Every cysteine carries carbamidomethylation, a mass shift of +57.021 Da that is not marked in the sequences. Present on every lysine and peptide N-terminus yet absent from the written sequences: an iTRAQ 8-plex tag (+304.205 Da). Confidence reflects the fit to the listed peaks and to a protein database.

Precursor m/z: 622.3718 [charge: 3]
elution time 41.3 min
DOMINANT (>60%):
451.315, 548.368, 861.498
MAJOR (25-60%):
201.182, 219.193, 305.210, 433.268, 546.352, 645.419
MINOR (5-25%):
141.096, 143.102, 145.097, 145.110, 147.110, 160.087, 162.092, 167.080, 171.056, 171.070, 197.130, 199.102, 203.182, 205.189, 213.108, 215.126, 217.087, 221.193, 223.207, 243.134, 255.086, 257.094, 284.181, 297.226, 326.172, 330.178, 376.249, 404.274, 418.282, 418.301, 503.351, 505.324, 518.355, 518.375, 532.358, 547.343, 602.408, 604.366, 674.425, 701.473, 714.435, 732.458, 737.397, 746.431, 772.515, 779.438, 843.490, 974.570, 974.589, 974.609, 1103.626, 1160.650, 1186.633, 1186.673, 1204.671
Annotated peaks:
243.134 internal EL
305.210 whole tag
433.268 b1
451.315 y1
518.355 a2
546.352 b2
548.368 y2
645.419 b3
714.435 b4-H2O
732.458 b4
843.490 b5-H2O
861.498 b5
974.589 b6
1103.626 b7
1186.673 b8-H2O
1204.671 b8
Top candidate: QLVSELETLPK
Match probability: 0.99
Molecular formula: C70[13C]14H145N19[15N]2O25; Theoretical neutral mass: 1864.1131 Da; Matched intensity: 52%; Protein: Coiled-coil domain-containing protein 22 (Ccdc22, Q9JIG7); Protein positions: 476-486; Residues whose order the peaks leave open: none

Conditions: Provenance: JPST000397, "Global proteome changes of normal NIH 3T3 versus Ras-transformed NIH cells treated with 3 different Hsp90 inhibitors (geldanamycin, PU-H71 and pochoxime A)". The material is from Mus musculus. The sample: material: cultured fibroblast cells; time: 24 h treatment; medium: DMEM with 10% fetal bovine serum; mixed in run: normal NIH-3T3 and Ras-transformed NIH-3T3 cells treated with vehicle (DMSO), geldanamycin, PU-H71 or pochoxime A. Digestion: trypsin. The instrument used was TripleTOF 5600.